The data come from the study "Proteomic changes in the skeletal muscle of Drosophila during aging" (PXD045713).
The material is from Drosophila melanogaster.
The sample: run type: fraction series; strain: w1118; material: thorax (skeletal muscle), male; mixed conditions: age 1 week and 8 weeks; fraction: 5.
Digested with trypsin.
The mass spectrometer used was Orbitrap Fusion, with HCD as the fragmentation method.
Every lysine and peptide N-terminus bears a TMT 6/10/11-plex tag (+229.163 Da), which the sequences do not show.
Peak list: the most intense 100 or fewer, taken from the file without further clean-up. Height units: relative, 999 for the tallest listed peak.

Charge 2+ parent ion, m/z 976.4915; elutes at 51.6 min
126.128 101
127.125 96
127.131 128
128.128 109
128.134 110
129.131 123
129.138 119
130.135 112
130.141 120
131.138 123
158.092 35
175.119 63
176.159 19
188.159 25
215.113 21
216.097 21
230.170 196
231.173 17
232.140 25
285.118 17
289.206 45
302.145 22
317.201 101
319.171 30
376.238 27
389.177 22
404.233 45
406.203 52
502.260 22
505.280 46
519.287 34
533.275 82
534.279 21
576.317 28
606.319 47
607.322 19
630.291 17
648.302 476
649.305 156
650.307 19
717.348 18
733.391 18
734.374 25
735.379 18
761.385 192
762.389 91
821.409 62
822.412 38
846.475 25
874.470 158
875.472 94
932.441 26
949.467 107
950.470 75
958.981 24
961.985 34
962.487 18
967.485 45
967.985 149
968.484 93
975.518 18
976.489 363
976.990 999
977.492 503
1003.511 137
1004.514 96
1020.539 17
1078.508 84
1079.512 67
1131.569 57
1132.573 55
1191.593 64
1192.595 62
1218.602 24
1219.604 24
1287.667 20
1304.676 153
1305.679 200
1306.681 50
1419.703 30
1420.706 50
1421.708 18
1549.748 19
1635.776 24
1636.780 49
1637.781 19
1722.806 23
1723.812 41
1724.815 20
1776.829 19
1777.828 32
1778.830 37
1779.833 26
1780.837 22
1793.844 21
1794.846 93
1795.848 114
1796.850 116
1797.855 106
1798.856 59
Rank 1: SSEDLLEQSQSLSSGR
Estimated confidence: 0.99
Could also be: nothing close
PTMs: only the fixed ones; Formula: C76[13C]4H135N22[15N]O33; Monoisotopic mass: 1950.9697 Da; Precursor mass error: -0.7 ppm; Matched intensity: 69%; Bond coverage: 15 of 15; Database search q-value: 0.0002; From protein: Scribble, isoform N (scrib, A0A0B4K6I1); Species: Drosophila melanogaster; Precursor neutral mass: 1950.968 Da; Residues the ladder does not order: none
Assignments:
126.128 → reporter ion
127.125 → reporter ion
127.131 → reporter ion
128.128 → reporter ion
128.134 → reporter ion
129.131 → reporter ion
129.138 → reporter ion
130.135 → reporter ion
130.141 → reporter ion
131.138 → reporter ion
158.092 → y1-NH3
175.119 → y1
215.113 → y2-NH3
216.097 → int(QS)
230.170 → tag ion
231.173 → tag ion M+1
232.140 → y2
289.206 → a1
302.145 → y3-NH3
317.201 → b1
319.171 → y3
376.238 → a2
389.177 → y4-NH3
404.233 → b2
406.203 → y4
502.260 → y5-NH3
505.280 → a3
519.287 → y5
533.275 → b3
534.279 → b3 M+1
606.319 → y6
607.322 → y6 M+1
630.291 → b4-H2O
648.302 → b4
649.305 → b4 M+1
650.307 → b4 M+2
717.348 → y7-NH3
733.391 → a5
734.374 → y7
735.379 → y7 M+1
761.385 → b5
762.389 → b5 M+1
821.409 → y8
822.412 → y8 M+1
846.475 → a6
874.470 → b6
875.472 → b6 M+1
932.441 → y9-NH3
949.467 → y9
950.470 → y9 M+1
967.485 → precursor-H2O 2+
967.985 → precursor-NH3 2+
968.484 → precursor-NH3 2+ M+1
975.518 → a7
976.489 → precursor 2+
1003.511 → b7
1004.514 → b7 M+1
1078.508 → y10
1079.512 → y10 M+1
1131.569 → b8
1132.573 → b8 M+1
1191.593 → y11
1192.595 → y11 M+1
1218.602 → b9
1219.604 → b9 M+1
1304.676 → y12
1305.679 → y12 M+1
1306.681 → y12 M+2
1419.703 → y13
1420.706 → y13 M+1
1421.708 → y13 M+2
1635.776 → y15